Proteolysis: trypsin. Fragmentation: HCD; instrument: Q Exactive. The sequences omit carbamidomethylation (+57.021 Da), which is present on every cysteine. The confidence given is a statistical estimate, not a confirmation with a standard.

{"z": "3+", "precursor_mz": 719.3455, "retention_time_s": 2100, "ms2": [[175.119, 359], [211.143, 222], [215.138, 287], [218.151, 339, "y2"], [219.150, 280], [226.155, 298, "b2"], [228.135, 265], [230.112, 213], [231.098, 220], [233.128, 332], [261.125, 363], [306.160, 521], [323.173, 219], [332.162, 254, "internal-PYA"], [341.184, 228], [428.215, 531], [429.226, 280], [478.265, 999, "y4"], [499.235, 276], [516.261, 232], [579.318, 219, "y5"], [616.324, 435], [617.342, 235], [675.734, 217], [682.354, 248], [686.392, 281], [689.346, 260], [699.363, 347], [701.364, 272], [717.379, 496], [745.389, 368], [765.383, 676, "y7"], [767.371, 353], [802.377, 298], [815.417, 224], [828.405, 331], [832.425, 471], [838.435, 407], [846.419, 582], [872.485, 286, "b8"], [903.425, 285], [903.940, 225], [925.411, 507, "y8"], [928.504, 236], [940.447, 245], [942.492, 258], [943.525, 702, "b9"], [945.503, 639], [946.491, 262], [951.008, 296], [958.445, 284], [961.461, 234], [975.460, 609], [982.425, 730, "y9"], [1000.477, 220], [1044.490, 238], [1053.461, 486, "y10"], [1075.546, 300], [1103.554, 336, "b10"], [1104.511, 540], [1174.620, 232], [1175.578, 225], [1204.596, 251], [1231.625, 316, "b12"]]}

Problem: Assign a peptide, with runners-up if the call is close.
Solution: KPLLEFSGACAGCGETPYAK
Match confidence: secure, 99%
Next best: none found